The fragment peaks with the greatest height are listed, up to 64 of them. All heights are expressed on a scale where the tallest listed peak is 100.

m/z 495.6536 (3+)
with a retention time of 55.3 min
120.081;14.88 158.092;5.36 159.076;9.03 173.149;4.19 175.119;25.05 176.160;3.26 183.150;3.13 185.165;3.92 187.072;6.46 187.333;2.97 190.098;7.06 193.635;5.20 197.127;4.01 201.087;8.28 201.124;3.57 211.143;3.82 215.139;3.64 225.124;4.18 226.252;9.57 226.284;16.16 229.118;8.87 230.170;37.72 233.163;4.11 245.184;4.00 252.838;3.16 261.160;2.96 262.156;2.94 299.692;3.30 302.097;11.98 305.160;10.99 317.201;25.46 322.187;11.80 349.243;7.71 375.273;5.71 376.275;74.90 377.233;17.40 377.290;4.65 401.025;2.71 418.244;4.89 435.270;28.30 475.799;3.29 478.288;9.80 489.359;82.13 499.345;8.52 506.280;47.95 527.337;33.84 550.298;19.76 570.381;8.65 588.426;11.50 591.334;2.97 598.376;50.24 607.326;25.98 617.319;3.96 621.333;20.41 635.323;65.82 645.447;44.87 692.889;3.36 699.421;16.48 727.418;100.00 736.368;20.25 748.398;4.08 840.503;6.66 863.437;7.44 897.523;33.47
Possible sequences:
  [+229.1629]-SPLAELGVLK[+229.1629], probability 0.99
Modified residues: a TMT 6/10/11-plex tag on the N-terminus and a TMT 6/10/11-plex tag on K10
Elemental formula: C63[13C]8H123N13[15N]2O18
Error: +0.7 ppm
Protein match: DNA excision repair protein ERCC-6-like (ERCC6L, Q2NKX8)
Position in protein: 399-408
Neutral mass: 1483.939 Da
Order not shown by the fragments: P2-L3
Labelled peaks: 183.150 (internal-PL-CO), 201.087 (internal-AE), 211.143 (internal-PL), 230.170 (tag ion), 245.184 (y2^2), 317.201 (b1), 376.275 (y1), 489.359 (y2), 499.345 (a3), 527.337 (b3), 570.381 (a4), 588.426 (y3), 598.376 (b4), 645.447 (y4), 699.421 (a5), 727.418 (b5), 840.503 (b6), 897.523 (b7)

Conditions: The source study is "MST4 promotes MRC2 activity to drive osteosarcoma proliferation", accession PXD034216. Species: Homo sapiens. The protease used was trypsin. Recorded with HCD fragmentation (instrument: Orbitrap Fusion).